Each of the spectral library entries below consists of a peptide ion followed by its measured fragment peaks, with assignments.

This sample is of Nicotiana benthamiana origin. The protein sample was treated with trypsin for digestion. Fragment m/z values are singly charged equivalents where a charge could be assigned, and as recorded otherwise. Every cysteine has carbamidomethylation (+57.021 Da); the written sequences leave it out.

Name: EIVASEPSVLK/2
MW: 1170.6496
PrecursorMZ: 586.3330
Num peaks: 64
101.071 6
102.055 6 a1
110.072 10
120.081 14
129.066 6
129.102 21 y1-H2O
130.065 3
130.086 9 y1-NH3
134.045 3
136.076 10
141.066 4 int(AS-H2O)
143.118 12 int(VA-CO)
147.113 22 y1
159.076 8 int(AS)
171.113 13 int(VA)
175.119 9
185.092 4 int(PS)
185.165 3
187.071 4
197.128 20
199.071 3
212.103 5
215.139 100 a2
221.128 6
223.108 6
225.123 12 b2-H2O
243.134 45 b2
244.166 4
247.129 4
251.103 5
260.197 17 y2
266.150 6 int(PSV-H2O)
284.160 7 int(PSV)
296.197 9
324.192 33 b3-H2O
342.202 9 b3
359.170 3
359.265 3 y3
395.228 5 b4-H2O
397.244 5 int(PSVL)
416.287 4
482.224 4
504.266 3
543.350 62 y5
553.262 5
553.346 5
568.296 5
603.334 4
654.381 7 y6-H2O
672.393 9 y6
745.472 3
759.425 63 y7
763.483 8
812.450 6 y8-H2O
830.462 83 y8
894.448 4 b9-H2O
929.530 59 y9
941.556 4
974.577 4
1040.526 4
1152.645 9
1292.708 3
1407.739 6
1490.774 8
P(correct): 99%

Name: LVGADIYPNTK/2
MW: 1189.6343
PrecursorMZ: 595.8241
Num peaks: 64
101.071 8 int(GA-CO)
102.055 4
110.072 13
120.081 11
123.081 10
129.066 5 int(GA)
129.102 20 y1-H2O
130.065 12
130.086 8 y1-NH3
136.076 43 imm(Y)
147.113 15 y1
158.092 3
159.092 6
169.086 4
169.134 5
170.060 4
173.129 6
175.119 13
182.129 4
183.113 7
185.129 4
185.165 100 a2
186.124 7
187.108 4
187.144 6
197.129 5
199.108 4
199.180 4
200.139 6
201.123 6
209.103 9
212.103 3 int(PN)
213.160 31 b2
227.103 4
228.134 4 int(VGA)
244.093 4 int(GAD)
246.156 4
248.160 5 y2
270.181 14 b3
290.160 6
299.139 19
313.150 4 int(PNT)
327.134 7
329.182 5
343.161 6 int(VGAD)
357.177 5 int(GADI)
383.192 7
438.235 4 b5-H2O
441.246 5 y4-H2O
442.230 5 y4-NH3
459.256 73 y4
539.283 4 y10++
560.279 9
622.320 26 y5
656.373 6
735.403 12 y6
765.378 14
850.434 13 y7
866.426 7
921.467 5 y8
978.489 76 y9
986.515 4
1077.556 5 y10
1082.439 7
P(correct): 99%

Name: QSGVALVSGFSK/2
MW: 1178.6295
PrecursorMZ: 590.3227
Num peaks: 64
101.071 18 a1
102.055 12
110.072 25
120.081 34 imm(F)
123.081 18
129.102 76 y1-H2O
130.086 24 y1-NH3
136.076 45
143.118 9
147.113 39 y1
157.134 16 int(AL-CO)
170.092 13
171.076 15
172.990 10
175.119 12
185.129 14 int(AL)
187.108 28 int(VS)
188.103 13 a2
198.087 17 b2-H2O
204.134 16
209.140 11
213.956 13
213.972 11
216.098 19 b2
216.134 11 y2-H2O
226.029 9
230.024 9
234.145 44 y2
237.135 11
254.028 10
265.118 26
273.119 13 b3
293.113 22
327.166 66
354.177 11 b4-H2O
355.161 47 b4-NH3
381.212 9 y3
393.170 10
404.226 13
418.230 34
421.165 17
426.198 43 b5-NH3
438.235 19 y4
506.255 13
517.309 13
525.267 65 y5
538.299 11 b6-H2O
539.283 10 b6-NH3
624.336 64 y6
645.363 19
648.293 23
737.420 59 y7
758.449 18
761.377 36
808.457 100 y8
823.395 11
846.472 34
887.494 29
964.546 39 y10
1051.578 15 y11
1143.616 10
1161.627 75
1178.599 100
1180.685 25
P(correct): 99%